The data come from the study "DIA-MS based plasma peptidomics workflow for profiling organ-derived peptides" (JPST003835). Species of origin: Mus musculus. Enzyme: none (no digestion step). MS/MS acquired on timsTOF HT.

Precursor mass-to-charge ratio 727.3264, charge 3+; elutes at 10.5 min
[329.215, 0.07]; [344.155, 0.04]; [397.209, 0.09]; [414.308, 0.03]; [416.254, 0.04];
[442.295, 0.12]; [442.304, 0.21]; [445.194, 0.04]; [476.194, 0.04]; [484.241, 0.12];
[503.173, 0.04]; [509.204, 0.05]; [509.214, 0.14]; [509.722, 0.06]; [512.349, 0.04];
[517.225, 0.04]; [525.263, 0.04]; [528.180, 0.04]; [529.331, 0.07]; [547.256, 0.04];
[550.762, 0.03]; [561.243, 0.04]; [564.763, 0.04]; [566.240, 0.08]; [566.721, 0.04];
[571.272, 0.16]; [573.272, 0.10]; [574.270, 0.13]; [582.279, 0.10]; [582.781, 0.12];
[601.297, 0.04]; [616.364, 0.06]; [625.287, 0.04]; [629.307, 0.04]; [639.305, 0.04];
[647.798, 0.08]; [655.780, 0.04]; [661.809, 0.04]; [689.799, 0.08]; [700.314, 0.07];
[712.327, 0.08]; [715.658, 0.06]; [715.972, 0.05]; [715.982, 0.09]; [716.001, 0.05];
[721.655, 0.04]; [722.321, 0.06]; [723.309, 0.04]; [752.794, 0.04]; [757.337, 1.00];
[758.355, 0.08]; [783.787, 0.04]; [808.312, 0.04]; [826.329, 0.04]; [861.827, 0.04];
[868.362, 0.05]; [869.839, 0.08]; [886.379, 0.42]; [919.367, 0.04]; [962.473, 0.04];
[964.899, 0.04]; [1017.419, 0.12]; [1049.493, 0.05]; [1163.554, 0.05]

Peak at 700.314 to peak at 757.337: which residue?
The spacing comes out at 57.023. That corresponds to glycine (G), residue mass 57.021.

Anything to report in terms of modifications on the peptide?
The answer is no.

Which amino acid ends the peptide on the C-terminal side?
Lysine, i.e. K.

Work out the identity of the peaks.
y3 +YSK (397.209), y4 +S (484.241), y5 +S (571.272), y6 +E (700.314), y7 +G (757.337), y8 +E (886.379), y9 +M (1017.419), y9 2+ (509.214), y10 2+ +N (566.240), y16 2+ (826.329), y17 2+ +S (869.839), b3 +SKI (329.215), b4 +I (442.304), b5 +S (529.331), b6 +S (616.364), b10 (962.473), b11 +S (1049.493), b11 2+ (525.263), b12 +N (1163.554), b12 2+ (582.279), b13 2+ +M (647.798), b14 2+ +E (712.327), y8-H2O (868.362), b12-H2O 2+ (573.272), b19-H2O 2+ (964.899), a4 (414.308), precursor-NH3 3+ (721.655), b12 2+ M+1 (582.781)

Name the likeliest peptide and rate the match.
SKIISSSSDGSNMEGESSYSK [near certain]

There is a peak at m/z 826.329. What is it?
Peak m/z 826.329 -> y16 2+: the last 16 residues (SSSDGSNMEGESSYSK), charge 2+.

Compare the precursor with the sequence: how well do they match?
We calculate m/z 727.3268, so the error is -0.6 ppm.

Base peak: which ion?
m/z 757.337 is assigned as y7, that is, the last 7 residues (GESSYSK), charge 1+.

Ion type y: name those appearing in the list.
y3, y4, y5, y6, y7, y8, y9, y10, y16 and y17.